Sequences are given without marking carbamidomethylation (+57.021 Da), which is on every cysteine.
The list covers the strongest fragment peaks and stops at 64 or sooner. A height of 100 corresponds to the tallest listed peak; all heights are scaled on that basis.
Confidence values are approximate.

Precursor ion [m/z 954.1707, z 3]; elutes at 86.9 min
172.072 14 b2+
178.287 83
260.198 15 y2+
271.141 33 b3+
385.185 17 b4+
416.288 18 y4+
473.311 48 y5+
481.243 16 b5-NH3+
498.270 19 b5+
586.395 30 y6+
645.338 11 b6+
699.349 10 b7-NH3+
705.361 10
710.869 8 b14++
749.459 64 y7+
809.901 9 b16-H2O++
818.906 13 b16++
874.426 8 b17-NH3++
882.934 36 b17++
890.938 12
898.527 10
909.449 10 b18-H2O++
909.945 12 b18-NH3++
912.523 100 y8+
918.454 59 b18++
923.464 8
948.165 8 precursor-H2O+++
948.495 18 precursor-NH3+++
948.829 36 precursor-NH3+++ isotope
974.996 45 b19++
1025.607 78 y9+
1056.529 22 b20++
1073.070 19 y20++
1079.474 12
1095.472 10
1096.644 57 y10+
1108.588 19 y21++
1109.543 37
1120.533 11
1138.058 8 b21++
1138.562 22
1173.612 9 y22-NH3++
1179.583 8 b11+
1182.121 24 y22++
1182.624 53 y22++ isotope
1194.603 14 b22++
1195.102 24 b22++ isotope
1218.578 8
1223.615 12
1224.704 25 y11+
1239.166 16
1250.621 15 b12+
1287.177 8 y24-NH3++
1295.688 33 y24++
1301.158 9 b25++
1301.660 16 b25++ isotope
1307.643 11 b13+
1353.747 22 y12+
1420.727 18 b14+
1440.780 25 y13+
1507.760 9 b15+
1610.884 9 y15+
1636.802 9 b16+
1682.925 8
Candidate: NGVNLFAGDKYAGLSEQALYYIGGVIK
Estimated confidence: 99%
Explained intensity: 82%
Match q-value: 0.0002
Taxon: Escherichia coli
Measured neutral mass: 2859.490 Da
Stretches of unproven order: N1-G2, G8-Y11, G24-V25, I26-K27

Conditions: organism=Escherichia coli. Whole-cell cross-linking of E. coli, RpoB pull-down, digestion, peptide size-exclusion chromatography fractionation; LC-MS/MS on Orbitrap Fusion Lumos. Sample details: fraction: peptide SEC fraction 7. Proteins were proteolysed with trypsin. The measurements used Orbitrap Fusion Lumos as the mass spectrometer and HCD for fragmentation.